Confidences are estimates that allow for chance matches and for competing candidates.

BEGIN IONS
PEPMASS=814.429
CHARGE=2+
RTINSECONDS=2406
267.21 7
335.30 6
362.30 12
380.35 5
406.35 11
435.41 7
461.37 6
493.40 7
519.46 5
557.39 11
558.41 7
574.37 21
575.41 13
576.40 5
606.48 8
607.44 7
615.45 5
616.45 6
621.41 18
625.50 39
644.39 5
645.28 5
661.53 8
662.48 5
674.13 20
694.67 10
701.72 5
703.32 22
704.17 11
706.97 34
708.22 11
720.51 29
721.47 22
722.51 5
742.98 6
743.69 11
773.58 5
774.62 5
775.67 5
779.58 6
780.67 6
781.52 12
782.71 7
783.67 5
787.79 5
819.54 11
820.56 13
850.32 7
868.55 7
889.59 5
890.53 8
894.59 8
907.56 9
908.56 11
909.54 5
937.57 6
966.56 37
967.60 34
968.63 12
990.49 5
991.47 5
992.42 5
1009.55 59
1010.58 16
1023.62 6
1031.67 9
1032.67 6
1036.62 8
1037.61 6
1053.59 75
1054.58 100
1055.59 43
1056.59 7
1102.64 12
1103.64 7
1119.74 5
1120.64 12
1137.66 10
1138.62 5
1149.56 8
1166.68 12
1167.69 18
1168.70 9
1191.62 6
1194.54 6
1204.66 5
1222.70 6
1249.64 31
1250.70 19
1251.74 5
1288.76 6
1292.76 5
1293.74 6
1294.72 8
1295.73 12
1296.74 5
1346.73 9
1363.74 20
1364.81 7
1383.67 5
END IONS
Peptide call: GFQQISFVNSIATSK via the M+1 peak
Confidence: 90%
Also possible: NYQPAAHSALNKSVK, probability 5%
The fragments do not clearly separate these candidates.
Modified residues: none | Calculated monoisotopic mass: 1625.8413 Da | Intensity explained: 24% | Bonds covered: 10 of 14 | Precursor neutral mass: 1626.843 Da (M+1 peak) | Order not fixed by the main ion series: G1-Q3, T13-K15
Labelled peaks (best match): 335.30 y_3 +TSK; 406.35 y_4 +A; 519.46 y_5 +I; 606.48 y_6 +S; 720.51 y_7 +N; 819.54 y_8 +V; 966.56 y_9 +F; 1053.59 y_10 +S; 1166.68 y_11 +I; 1294.72 y_12 +Q; 461.37 b_4; 574.37 b_5 +I; 907.56 b_8 +SFV; 1292.76 b_12; 1036.62 y_10-NH3; 1149.56 y_11-NH3; 557.39 b_5-NH3; 644.39 b_6-NH3; 889.59 b_8-H2O; 890.53 b_8-NH3; 1204.66 b_11-NH3; 1037.61 y_10-NH3 M+1

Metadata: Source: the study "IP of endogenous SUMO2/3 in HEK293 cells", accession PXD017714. Species of origin: Homo sapiens. Sample conditions: strain: HEK293 Flp-In T-REx; material: cells; genotype: tetracycline-inducible BirA*-glucocorticoid receptor (wild type GR); treatment: vehicle (ethanol); time: 2 h; temperature: heat shock 43 °C; extract: SUMO2/3 immunoprecipitation. Digestion protease: trypsin. Instrument: LTQ Orbitrap Elite, CID. Fragments were measured at unit resolution, so match them within 0.5 m/z.